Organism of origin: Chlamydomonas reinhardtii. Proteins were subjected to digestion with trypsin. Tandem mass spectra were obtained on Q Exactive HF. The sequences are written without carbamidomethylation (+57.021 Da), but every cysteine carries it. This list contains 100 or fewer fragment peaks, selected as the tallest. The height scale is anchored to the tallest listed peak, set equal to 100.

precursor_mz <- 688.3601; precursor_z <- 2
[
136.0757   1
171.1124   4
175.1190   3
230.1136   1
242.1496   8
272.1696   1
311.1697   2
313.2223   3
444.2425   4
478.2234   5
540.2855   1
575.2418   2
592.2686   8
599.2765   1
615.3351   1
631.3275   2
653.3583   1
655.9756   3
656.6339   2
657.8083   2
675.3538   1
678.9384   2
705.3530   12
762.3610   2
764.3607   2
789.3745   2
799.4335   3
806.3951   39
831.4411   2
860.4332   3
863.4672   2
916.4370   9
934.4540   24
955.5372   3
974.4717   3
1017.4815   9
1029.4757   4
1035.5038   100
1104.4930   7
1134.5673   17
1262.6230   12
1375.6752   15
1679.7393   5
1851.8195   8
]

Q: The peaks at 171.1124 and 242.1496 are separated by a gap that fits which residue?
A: The gap equals 71.0372 and corresponds to alanine (A), which has a residue mass of 71.0371.

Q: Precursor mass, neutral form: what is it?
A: Neutral mass: 1374.706 Da; formula: (m/z − 1.00728) × 2.

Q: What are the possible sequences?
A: IGAVTQTINSTDR (confidence 99%)

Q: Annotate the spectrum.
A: 175.1190: y_1; 478.2234: y_4; 592.2686: y_5; 705.3530: y_6; 806.3951: y_7; 934.4540: y_8; 1035.5038: y_9; 1134.5673: y_10; 1262.6230: y_12; 171.1124: b_2; 242.1496: b_3; 575.2418: y_5-NH3; 789.3745: y_7-NH3; 916.4370: y_8-H2O; 1017.4815: y_9-H2O; 653.3583: b_7-H2O; 230.1136: int. TQ; 444.2425: int. TQTI